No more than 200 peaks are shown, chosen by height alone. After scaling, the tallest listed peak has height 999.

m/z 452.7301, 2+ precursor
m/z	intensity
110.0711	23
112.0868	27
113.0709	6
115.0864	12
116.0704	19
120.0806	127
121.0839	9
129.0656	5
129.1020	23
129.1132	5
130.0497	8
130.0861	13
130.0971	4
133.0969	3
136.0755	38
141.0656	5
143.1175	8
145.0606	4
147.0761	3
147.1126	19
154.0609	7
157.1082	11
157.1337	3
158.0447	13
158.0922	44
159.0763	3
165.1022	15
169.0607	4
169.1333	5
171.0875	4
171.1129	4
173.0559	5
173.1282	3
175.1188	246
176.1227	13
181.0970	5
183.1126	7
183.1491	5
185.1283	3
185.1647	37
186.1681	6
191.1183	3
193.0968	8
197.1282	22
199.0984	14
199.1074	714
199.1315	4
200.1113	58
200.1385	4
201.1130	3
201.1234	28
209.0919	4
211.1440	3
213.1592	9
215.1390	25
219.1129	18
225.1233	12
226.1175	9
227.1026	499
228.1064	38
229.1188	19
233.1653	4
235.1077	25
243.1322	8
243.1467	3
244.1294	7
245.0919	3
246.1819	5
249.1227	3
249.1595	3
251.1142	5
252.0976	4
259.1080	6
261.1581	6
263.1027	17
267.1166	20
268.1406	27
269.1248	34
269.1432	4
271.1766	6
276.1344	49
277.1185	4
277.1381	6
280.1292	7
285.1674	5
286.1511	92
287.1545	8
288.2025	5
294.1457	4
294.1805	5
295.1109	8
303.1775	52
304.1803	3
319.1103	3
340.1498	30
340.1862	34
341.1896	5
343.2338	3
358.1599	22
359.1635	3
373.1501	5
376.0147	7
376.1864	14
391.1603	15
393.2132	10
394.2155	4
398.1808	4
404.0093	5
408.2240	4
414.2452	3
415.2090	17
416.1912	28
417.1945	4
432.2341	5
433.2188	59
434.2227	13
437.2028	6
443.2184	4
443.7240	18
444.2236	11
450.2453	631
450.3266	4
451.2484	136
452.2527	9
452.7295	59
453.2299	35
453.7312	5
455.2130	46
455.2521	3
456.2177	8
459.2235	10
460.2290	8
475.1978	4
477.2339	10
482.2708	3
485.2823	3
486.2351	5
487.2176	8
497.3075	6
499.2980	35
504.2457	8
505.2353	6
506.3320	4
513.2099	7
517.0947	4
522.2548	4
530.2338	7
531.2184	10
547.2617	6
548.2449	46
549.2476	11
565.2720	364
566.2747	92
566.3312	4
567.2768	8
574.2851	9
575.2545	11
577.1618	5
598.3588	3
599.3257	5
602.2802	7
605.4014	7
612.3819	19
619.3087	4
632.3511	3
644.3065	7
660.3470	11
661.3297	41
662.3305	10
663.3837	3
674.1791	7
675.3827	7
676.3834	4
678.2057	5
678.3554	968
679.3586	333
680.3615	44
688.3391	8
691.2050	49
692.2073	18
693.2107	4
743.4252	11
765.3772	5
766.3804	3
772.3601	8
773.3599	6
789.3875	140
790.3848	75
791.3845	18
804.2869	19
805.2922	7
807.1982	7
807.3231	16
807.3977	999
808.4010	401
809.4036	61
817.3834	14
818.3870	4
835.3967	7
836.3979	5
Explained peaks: 112.09 immonium R-NH3; 120.08 immonium F; 121.08 immonium F 13C; 129.11 immonium R; 157.11 y1-H2O; 158.09 y1-NH3; 175.12 y1; 176.12 y1 13C; 199.11 a2; 200.11 a2 13C; 201.11 a2 13C2; 201.12 int. LD-CO; 209.09 b2-H2O; 215.14 int. EL-CO; 225.12 int. EL-H2O; 227.10 b2; 228.11 b2 13C; 229.12 int. LD; 235.11 int. DF-CO; 243.13 int. EL; 263.10 int. DF; 276.13 int. FQ; 277.14 int. FQ 13C; 285.17 y2-H2O; 286.15 y2-NH3; 287.15 y2-NH3 13C; 303.18 y2; 304.18 y2 13C; 340.15 int. ELD-H2O; 340.19 b3; 341.19 b3 13C; 358.16 int. ELD; 359.16 int. ELD 13C; 376.19 int. LDF; 391.16 int. DFQ; 432.23 y3-H2O; 433.22 y3-NH3; 434.22 y3-NH3 13C; 437.20 b4-H2O; 443.72 precursor-H2O^2; 444.22 precursor-H2O^2 13C; 450.25 y3; 451.25 y3 13C; 452.25 y3 13C2; 452.73 precursor^2; 453.23 precursor^2 13C; 453.73 precursor^2 13C2; 455.21 b4; 456.22 b4 13C; 504.25 int. LDFQ; 547.26 y4-H2O; 548.24 y4-NH3; 549.25 y4-NH3 13C; 565.27 y4; 566.27 y4 13C; 567.28 y4 13C2; 574.29 a5; 602.28 b5; 660.35 y5-H2O; 661.33 y5-NH3; 662.33 y5-NH3 13C; 678.36 y5; 679.36 y5 13C; 680.36 y5 13C2; 789.39 y6-H2O; 790.38 y6-H2O 13C; 791.38 y6-H2O 13C2; 807.40 y6; 808.40 y6 13C; 809.40 y6 13C2
Leading candidate: PELDFQR (prob. 99%)
Modified residues: none | Formula: C40H61N11O13 | Monoisotopic mass: 903.4450 Da | Error: +0.7 ppm | Bonds covered: 6 of 6 | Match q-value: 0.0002 | Measured neutral mass: 903.446 Da | Residues whose order the peaks leave open: none

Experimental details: The enzyme used for digestion was trypsin. Fragmentation by HCD; spectra measured on Orbitrap Exploris 480.